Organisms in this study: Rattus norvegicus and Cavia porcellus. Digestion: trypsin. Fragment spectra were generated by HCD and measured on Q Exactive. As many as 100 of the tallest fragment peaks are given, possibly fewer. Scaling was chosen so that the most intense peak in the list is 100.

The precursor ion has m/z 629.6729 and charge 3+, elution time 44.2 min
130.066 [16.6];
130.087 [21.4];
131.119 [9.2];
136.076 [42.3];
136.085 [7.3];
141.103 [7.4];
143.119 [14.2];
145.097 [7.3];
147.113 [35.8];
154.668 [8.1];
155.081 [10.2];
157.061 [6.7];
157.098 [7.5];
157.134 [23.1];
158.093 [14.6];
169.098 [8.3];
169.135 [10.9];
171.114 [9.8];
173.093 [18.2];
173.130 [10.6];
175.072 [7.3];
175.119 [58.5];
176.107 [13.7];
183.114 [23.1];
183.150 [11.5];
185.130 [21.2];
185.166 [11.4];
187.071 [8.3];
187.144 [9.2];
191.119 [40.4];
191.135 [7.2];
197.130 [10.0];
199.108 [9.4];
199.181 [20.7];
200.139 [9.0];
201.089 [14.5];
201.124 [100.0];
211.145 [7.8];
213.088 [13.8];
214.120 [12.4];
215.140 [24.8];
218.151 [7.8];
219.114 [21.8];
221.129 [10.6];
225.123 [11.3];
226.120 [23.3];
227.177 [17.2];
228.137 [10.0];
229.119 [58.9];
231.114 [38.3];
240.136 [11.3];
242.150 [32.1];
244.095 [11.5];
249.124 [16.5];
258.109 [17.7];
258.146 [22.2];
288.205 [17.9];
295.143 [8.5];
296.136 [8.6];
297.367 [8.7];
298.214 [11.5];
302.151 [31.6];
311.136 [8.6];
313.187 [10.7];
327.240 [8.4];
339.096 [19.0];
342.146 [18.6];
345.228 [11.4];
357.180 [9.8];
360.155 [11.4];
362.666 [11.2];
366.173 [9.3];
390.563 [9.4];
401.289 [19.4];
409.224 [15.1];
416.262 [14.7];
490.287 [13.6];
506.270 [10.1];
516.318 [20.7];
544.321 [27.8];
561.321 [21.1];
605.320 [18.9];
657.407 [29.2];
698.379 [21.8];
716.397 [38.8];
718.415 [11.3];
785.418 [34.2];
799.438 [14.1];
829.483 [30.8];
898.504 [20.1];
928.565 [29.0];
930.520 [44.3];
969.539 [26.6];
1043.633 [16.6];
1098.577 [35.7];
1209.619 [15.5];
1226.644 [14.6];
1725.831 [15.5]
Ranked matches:
#1 VEFTALQEALSHALTEK (0.99)
Modifications: none
Elemental formula: C84H135N21O28
Theoretical neutral mass: 1885.9785 Da
Backbone bonds with an ion: 10 of 16
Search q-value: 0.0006
Protein match: Nuclear mitotic apparatus protein 1 (NUMA1, H0VDA8)
Residues the ladder does not order: V1-E2, F3-L6, L14-E16
Fragment annotation:
147.113 y1
490.287 y4
561.321 y5
698.379 y6
785.418 y7
898.504 y8
969.539 y9
1098.577 y10
1226.644 y11
229.119 b2
130.087 y1-NH3
258.146 y2-H2O
130.066 y2-NH3++
1209.619 y11-NH3
605.320 y11-NH3++
201.124 a2
296.136 int SHA
313.187 int ALQ
409.224 int ALSH